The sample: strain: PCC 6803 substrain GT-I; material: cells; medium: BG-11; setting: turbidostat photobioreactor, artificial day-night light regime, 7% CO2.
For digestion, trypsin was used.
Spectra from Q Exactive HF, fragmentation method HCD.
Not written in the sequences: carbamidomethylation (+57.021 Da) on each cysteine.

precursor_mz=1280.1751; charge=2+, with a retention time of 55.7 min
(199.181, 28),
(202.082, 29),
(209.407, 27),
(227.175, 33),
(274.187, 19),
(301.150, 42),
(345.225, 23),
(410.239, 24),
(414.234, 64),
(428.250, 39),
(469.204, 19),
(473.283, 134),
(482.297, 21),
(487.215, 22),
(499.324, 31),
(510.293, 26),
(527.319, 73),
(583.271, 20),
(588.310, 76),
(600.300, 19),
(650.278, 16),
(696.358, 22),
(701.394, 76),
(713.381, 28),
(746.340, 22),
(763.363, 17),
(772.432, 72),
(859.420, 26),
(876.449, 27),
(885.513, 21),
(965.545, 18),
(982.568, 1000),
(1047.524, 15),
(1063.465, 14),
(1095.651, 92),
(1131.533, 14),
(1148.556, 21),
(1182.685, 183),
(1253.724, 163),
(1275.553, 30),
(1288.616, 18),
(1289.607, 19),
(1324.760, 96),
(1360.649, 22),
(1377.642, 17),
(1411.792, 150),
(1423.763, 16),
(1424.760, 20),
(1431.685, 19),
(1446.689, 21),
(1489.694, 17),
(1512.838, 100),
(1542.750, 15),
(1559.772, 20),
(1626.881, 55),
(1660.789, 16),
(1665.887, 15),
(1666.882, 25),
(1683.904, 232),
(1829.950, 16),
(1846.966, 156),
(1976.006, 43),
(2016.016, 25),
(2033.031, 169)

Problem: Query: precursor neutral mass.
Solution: 2558.336 Da = 2 × (m/z − 1.00728).

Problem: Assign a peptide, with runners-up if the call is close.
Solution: IISNVGEYGNTSAASIPLALDQAVR (confidence 99%)

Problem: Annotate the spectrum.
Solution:
m/z 199.181: a2
m/z 202.082: int(SN)
m/z 227.175: b2
m/z 274.187: y2
m/z 301.150: int(SNV)
m/z 345.225: y3
m/z 410.239: b4-H2O
m/z 414.234: int(ISNV)
m/z 428.250: b4
m/z 473.283: y4
m/z 499.324: a5
m/z 510.293: b5-NH3
m/z 527.319: b5
m/z 588.310: y5
m/z 696.358: b7-NH3
m/z 701.394: y6
m/z 713.381: b7
m/z 772.432: y7
m/z 859.420: b8-NH3
m/z 876.449: b8
m/z 885.513: y8
m/z 965.545: y9-NH3
m/z 982.568: y9
m/z 1095.651: y10
m/z 1131.533: b11-NH3
m/z 1148.556: b11
m/z 1182.685: y11
m/z 1253.724: y12
m/z 1288.616: b13-H2O
m/z 1289.607: b13-NH3
m/z 1324.760: y13
m/z 1360.649: b14-NH3
m/z 1411.792: y14
m/z 1446.689: b15-H2O
m/z 1512.838: y15
m/z 1559.772: b16-H2O
m/z 1626.881: y16
m/z 1665.887: y17-H2O
m/z 1666.882: y17-NH3
m/z 1683.904: y17
m/z 1829.950: y18-NH3
m/z 1846.966: y18
m/z 1976.006: y19
m/z 2016.016: y20-NH3
m/z 2033.031: y20

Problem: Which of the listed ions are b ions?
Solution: b2, b4, b5, b7, b8 and b11.

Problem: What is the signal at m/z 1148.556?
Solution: For m/z 1148.556, the assignment is b11: the first 11 residues (IISNVGEYGNT), charge 1+.

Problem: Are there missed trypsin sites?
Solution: No missed sites.

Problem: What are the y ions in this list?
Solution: y2, y3, y4, y5, y6, y7, y8, y9, y10, y11, y12, y13, y14, y15, y16, y17, y18, y19 and y20.